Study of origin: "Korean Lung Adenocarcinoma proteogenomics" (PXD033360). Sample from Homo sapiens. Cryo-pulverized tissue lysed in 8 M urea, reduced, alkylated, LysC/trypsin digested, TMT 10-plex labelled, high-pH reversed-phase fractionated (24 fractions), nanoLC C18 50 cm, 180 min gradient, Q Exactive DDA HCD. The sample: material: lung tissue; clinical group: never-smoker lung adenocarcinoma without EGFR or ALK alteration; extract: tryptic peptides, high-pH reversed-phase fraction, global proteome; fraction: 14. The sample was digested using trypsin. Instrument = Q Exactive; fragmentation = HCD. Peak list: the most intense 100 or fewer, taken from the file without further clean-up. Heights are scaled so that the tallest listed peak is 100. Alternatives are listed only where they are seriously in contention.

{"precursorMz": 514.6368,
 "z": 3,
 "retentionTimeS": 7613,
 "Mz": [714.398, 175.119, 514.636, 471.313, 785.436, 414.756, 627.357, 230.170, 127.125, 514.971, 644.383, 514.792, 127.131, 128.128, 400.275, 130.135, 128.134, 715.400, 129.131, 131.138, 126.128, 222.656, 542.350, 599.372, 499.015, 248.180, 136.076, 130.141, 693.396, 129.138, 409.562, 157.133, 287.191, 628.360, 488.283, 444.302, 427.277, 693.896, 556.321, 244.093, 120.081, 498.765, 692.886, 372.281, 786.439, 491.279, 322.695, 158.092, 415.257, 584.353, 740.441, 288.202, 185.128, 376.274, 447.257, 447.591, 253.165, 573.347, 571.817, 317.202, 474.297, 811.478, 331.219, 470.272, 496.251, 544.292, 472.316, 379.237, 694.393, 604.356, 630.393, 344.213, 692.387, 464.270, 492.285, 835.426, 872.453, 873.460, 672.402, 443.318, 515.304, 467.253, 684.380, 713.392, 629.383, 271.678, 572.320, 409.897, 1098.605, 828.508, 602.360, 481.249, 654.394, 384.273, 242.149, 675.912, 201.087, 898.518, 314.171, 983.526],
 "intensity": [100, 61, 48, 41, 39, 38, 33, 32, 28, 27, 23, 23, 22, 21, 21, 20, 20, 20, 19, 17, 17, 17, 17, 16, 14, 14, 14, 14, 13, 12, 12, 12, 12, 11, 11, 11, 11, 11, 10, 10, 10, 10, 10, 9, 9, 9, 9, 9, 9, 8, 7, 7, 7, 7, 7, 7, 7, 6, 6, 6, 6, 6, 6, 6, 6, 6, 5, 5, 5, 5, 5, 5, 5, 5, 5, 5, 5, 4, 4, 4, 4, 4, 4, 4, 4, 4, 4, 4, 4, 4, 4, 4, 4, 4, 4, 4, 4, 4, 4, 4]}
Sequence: (+229.16)-GLAAGDAIAEIRR (very high)
Elemental formula: C63[13C]4H117N20[15N]O20
Monoisotopic mass: 1540.8888 Da
Explained intensity: 75%
Taxon: Homo sapiens
Measured neutral mass: 1540.889 Da
Residues whose order the peaks leave open: none
Assignments: 175.12 -> y1 | 331.22 -> y2 | 444.30 -> y3 | 222.66 -> y3^2 | 573.35 -> y4 | 644.38 -> y5 | 322.70 -> y5^2 | 379.24 -> y6^2 | 828.51 -> y7 | 414.76 -> y7^2 | 571.82 -> y11^2 | 287.19 -> b1 | 400.28 -> b2 | 471.31 -> b3 | 542.35 -> b4 | 599.37 -> b5 | 714.40 -> b6 | 785.44 -> b7 | 898.52 -> b8 | 1098.61 -> b10 | 158.09 -> y1-17 | 427.28 -> y3-17 | 556.32 -> y4-17 | 627.36 -> y5-17 | 740.44 -> y6-17 | 811.48 -> y7-17 | 983.53 -> y9-17 | 372.28 -> a2 | 443.32 -> a3 | 514.64 -> precursor^3 | 157.13 -> internal-LA-28 | 185.13 -> internal-LA | 201.09 -> internal-AE | 244.09 -> internal-AGD | 314.17 -> internal-IAE | 470.27 -> internal-AEIR | 230.17 -> cleaved tag | 126.13 -> reporter | 127.13 -> reporter | 127.13 -> reporter | 128.13 -> reporter | 128.13 -> reporter | 129.13 -> reporter | 129.14 -> reporter | 130.14 -> reporter | 130.14 -> reporter | 131.14 -> reporter | 415.26 -> y7^2 M+1 | 472.32 -> b3 M+1 | 514.97 -> precursor^3 M+1 | 515.30 -> precursor^3 M+2 | 572.32 -> y11^2 M+1 | 628.36 -> y5-17 M+1 | 715.40 -> b6 M+1 | 786.44 -> b7 M+1